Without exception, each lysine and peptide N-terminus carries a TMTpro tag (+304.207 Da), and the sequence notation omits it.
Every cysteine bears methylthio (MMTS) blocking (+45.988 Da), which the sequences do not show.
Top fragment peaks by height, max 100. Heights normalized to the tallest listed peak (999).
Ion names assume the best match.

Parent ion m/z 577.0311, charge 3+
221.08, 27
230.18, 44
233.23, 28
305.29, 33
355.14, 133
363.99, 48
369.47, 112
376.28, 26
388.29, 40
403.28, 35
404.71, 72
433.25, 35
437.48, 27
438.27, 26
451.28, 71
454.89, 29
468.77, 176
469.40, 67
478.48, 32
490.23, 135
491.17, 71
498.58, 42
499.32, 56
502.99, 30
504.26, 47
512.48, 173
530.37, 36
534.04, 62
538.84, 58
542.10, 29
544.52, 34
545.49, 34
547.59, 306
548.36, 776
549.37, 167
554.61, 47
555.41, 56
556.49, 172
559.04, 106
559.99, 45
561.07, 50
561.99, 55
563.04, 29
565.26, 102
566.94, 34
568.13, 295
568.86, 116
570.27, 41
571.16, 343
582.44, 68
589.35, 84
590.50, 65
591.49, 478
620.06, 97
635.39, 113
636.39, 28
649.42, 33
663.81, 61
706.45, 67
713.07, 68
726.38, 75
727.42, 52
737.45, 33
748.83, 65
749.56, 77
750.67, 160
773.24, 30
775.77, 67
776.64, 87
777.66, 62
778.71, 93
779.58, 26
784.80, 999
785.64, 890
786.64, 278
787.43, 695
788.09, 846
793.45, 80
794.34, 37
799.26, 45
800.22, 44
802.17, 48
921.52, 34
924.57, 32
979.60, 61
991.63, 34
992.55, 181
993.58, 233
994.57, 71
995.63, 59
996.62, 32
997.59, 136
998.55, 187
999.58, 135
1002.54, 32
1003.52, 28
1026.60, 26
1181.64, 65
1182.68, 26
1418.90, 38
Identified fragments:
451.28	y1+ +K
548.36	y2+ +P
635.39	y3+ +S
706.45	y4+ +A
793.45	y5+ +S
921.52	y6+ +Q
992.55	y7+ +A
737.45	b1+ +K
369.47	b1++
468.77	b3++ +AQ
512.48	b4++ +S
547.59	b5++ +A
1181.64	b6+ +S
591.49	b6++
530.37	y2-H2O+
571.16	parent-H2O+++
549.37	y2+ iso1
636.39	y3+ iso1
794.34	y5+ iso1
1182.68	b6+ iso1
Ranked matches:
- KAQSASPK | high
Modifications: only the fixed ones; Precursor error: -0.0 ppm; Intensity explained: 28%; Order not shown by the fragments: none

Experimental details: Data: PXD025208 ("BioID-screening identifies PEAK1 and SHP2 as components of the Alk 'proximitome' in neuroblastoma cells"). The sample comes from Homo sapiens. Sample details: strain: neuroblastoma cell line expressing inducible ALK-BirA*; material: cells; extract: streptavidin pull-down of biotinylated proteins. The enzyme used for digestion was trypsin. Spectra were acquired by CID fragmentation; the instrument was Orbitrap Fusion Lumos. MS2 resolution: low (0.5 m/z tolerance).